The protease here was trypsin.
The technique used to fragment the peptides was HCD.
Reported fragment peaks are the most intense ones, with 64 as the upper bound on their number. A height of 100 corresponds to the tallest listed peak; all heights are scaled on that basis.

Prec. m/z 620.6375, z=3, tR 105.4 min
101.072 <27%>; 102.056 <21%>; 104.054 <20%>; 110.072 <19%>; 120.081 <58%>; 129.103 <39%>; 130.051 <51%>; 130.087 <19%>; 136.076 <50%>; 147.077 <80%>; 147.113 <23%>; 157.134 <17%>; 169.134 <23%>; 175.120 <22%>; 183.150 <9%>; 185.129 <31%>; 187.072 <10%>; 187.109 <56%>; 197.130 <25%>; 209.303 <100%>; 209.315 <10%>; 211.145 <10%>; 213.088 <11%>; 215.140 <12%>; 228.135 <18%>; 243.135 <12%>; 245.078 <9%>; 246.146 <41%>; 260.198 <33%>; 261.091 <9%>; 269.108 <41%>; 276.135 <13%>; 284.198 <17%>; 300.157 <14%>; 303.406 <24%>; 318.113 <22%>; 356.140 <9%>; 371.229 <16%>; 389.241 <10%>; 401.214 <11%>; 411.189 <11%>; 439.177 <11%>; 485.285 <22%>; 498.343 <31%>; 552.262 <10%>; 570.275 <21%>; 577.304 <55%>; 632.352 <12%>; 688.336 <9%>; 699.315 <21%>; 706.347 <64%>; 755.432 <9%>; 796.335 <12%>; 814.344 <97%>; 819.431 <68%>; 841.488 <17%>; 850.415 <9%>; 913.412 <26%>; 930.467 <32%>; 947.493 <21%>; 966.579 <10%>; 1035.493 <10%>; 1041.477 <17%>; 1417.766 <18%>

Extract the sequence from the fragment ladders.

The neutral mass is 1858.891 Da for the 3+ precursor at m/z 620.6375.

Beginning at water plus a proton (19.018), read the y ions from the C-terminus:
y1 147.113: +128.095 = K
y2 260.198: +113.085 = L/I
y3 389.241: +129.043 = E
y5 577.304: +188.063 = a gap consistent with G + M, or S + T
y6 706.347: +129.043 = E
y7 819.431: +113.084 = L/I
y8 947.493: +128.062 = Q
Subtracting the last y ion from MH+: 912.40 = an unresolved gap

Reading from the N-terminal end, the b series starts at a proton (1.007):
b2 269.108: +268.101 = a gap consistent with H + M
b3 356.140: +87.032 = S
b5 570.275: +214.135 = a gap consistent with L/I + T
b6 699.315: +129.040 = E
b7 814.344: +115.029 = D
b8 913.412: +99.068 = V
b9 1041.477: +128.065 = Q

So far the sequence reads [268.101 Da]S[214.135 Da]EDVQLE[188.063 Da]ELK, with masses in place of the unread parts. Leu and Ile weigh the same, so both are written L.

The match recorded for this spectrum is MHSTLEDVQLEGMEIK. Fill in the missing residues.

Gap 268.101 -> MH (268.099)
Gap 214.135 -> TL (214.132)
Gap 188.063 -> GM (188.062)
Its calculated mass is 1858.880 Da, and the precursor gives 1858.891.

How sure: confident
Ion assignments: 101.072 = imm Q, 102.056 = imm E, 104.054 = imm M, 110.072 = imm H, 129.103 = y1-H2O, 130.087 = y1-NH3, 147.113 = y1, 187.072 = int. EG, 197.130 = int. TL-H2O, 215.140 = int. TL, 228.135 = int. VQ, 243.135 = int. LE, 245.078 = int. ED, 260.198 = y2, 261.091 = int. ME, 269.108 = b2, 300.157 = int. LEG, 318.113 = int. EGM, 356.140 = b3, 371.229 = y3-H2O, 389.241 = y3, 401.214 = y7-H2O++, 439.177 = b4-H2O, 552.262 = b5-H2O, 570.275 = b5, 577.304 = y5, 688.336 = y6-H2O, 699.315 = b6, 706.347 = y6, 796.335 = b7-H2O, 814.344 = b7, 819.431 = y7, 913.412 = b8, 930.467 = y8-NH3, 947.493 = y8, 1041.477 = b9